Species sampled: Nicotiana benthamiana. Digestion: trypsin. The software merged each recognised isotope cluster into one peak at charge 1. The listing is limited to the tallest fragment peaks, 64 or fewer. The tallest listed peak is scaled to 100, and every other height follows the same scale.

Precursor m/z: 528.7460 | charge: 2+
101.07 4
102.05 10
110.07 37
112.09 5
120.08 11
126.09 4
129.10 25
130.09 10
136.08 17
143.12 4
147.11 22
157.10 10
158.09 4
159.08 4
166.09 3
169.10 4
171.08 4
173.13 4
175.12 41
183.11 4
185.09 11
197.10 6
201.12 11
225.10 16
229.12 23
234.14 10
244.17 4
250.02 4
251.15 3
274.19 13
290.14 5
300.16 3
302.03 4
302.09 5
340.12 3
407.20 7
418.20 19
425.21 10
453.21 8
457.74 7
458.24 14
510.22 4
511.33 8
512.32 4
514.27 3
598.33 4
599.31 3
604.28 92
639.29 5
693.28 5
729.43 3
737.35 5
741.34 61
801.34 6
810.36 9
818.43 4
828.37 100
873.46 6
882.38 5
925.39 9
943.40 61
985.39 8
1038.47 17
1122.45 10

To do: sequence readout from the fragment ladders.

The precursor at m/z 528.7460, charge 2+, has a neutral mass of 1055.477 Da.

y series, read from the C-terminus, starting from water plus a proton (19.018):
y1 175.12: +156.10 = R
y2 290.14: +115.02 = D
y3 418.20: +128.06 = Q
y4 604.28: +186.08 = W
y5 741.34: +137.06 = H
y6 828.37: +87.03 = S
y7 943.40: +115.03 = D
Delta mass, final y ion to intact peptide (MH+): 113.08 = L/I

From a start of one proton (1.007), the b ions read from the N-terminal end:
b2 229.12: +228.11 = possibly D + L/I, or E + V, or M + P
b4 453.21: +224.09 = possibly H + S
b5 639.29: +186.08 = W
b7 882.38: +243.09 = possibly D + Q, or E + N, or G + W
Beyond the last b ion, up to the whole peptide (MH+, less water): 156.09 = R

The sequence assigned to this spectrum is LDSHWQDR, and its computed mass is 1055.478 Da. Caveat: nothing in these steps tells L from I.

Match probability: 99%
Ion assignments:
- 101.07: immonium Q
- 110.07: immonium H
- 112.09: immonium R-NH3
- 158.09: y1-NH3
- 175.12: y1
- 197.10: internal-SH-CO
- 201.12: a2
- 225.10: internal-SH
- 229.12: b2
- 290.14: y2
- 340.12: internal-DSH
- 418.20: y3
- 425.21: a4
- 453.21: b4
- 604.28: y4
- 639.29: b5
- 741.34: y5
- 810.36: y6-H2O
- 828.37: y6
- 882.38: b7
- 925.39: y7-H2O
- 943.40: y7